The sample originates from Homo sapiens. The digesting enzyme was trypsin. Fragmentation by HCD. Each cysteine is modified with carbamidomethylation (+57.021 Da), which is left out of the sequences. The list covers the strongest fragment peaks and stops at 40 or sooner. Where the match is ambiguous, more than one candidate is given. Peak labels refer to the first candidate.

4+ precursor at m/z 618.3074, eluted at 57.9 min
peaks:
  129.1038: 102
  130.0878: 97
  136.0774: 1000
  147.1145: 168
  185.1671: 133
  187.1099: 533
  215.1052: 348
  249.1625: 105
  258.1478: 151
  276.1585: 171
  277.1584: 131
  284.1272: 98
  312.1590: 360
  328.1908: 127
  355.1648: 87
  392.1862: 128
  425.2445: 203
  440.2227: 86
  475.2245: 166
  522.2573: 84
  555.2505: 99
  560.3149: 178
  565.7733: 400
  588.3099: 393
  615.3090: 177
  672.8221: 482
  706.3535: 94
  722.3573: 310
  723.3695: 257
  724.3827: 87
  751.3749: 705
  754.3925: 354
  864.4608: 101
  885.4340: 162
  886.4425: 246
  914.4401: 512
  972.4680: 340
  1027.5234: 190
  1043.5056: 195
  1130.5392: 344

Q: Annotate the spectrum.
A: y1-H2O+ (129.1038) | y1-NH3+ (130.0878) | immonium Y (136.0774) | y1+ (147.1145) | int(VS) (187.1099) | int(VD) (215.1052) | int(LY-CO) (249.1625) | y2-H2O+ (258.1478) | y2+ (276.1585) | int(LY) (277.1584) | int(PVD) (312.1590) | int(VDL) (328.1908) | int(DLY) (392.1862) | int(PVDL) (425.2445) | int(LYY) (440.2227) | b4+ (475.2245) | y9++ (522.2573) | int(DLYY) (555.2505) | a5+ (560.3149) | y10++ (565.7733) | b5+ (588.3099) | y11++ (615.3090) | y12++ (672.8221) | y13++ (722.3573) | b6+ (751.3749) | y6+ (754.3925) | y7+ (885.4340) | a7+ (886.4425) | b7+ (914.4401) | y8+ (972.4680) | b8+ (1027.5234) | y9+ (1043.5056) | y10+ (1130.5392)

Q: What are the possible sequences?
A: YPVDLYYLVDVSASMHNNIEK - 98%

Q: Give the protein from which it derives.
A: Integrin beta-8 (ITGB8, P26012), residues 145 to 165.

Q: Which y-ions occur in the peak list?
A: y1, y2, y6, y7, y8, y9, y10, y11, y12 and y13.